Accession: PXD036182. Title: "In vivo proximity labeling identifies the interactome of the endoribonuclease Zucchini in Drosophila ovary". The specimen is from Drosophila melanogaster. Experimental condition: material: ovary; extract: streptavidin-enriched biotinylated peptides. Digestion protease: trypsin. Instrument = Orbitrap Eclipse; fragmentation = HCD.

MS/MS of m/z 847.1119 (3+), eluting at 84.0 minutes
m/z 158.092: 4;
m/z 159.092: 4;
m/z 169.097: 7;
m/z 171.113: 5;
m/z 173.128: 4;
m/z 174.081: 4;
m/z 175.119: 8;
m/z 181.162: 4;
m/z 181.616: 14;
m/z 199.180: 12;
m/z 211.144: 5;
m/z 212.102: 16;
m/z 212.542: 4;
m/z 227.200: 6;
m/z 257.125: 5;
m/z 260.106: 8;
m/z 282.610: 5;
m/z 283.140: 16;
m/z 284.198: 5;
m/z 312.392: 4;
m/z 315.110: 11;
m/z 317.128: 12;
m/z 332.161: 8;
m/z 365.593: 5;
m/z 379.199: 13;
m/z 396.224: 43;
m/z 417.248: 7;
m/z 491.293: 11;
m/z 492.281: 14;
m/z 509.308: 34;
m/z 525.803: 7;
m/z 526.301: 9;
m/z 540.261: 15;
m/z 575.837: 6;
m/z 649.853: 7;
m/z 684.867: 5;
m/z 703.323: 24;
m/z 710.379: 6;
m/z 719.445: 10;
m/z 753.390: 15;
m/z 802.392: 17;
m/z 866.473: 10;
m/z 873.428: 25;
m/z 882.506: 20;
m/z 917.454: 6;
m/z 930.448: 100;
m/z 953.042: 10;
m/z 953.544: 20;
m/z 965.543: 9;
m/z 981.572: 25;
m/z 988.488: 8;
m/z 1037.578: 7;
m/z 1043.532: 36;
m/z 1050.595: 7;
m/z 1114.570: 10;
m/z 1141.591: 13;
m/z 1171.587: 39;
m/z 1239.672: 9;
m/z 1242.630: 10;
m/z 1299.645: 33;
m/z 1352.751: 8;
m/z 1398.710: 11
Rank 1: NPALIPLYVC[+57.0215]VGAGAIGAVYYMAR - almost certain, 99%
PTMs: carbamidomethylation on C10 | Calculated monoisotopic mass: 2538.3127 Da | Bonds covered: 19 of 23 | From protein: GEO09626p1 (ND-MLRQ, Q8SYJ2) | Position in protein: 12-35 | Order not fixed by the main ion series: N1-P2, P6-L7, Y21-A23
Identified fragments:
* 175.119 = y1
* 540.261 = y4
* 703.323 = y5
* 802.392 = y6
* 873.428 = y7
* 930.448 = y8
* 1043.532 = y9
* 1114.570 = y10
* 1171.587 = y11
* 1242.630 = y12
* 1299.645 = y13
* 1398.710 = y14
* 212.102 = b2
* 283.140 = b3
* 396.224 = b4
* 509.308 = b5
* 719.445 = b7
* 882.506 = b8
* 981.572 = b9
* 158.092 = y1-NH3
* 379.199 = b4-NH3
* 491.293 = b5-H2O
* 492.281 = b5-NH3
* 169.097 = int PA
* 171.113 = int IG
* 211.144 = int IP
* 257.125 = int GAGA
* 260.106 = int VC[+57.0215]
* 317.128 = int C[+57.0215]VG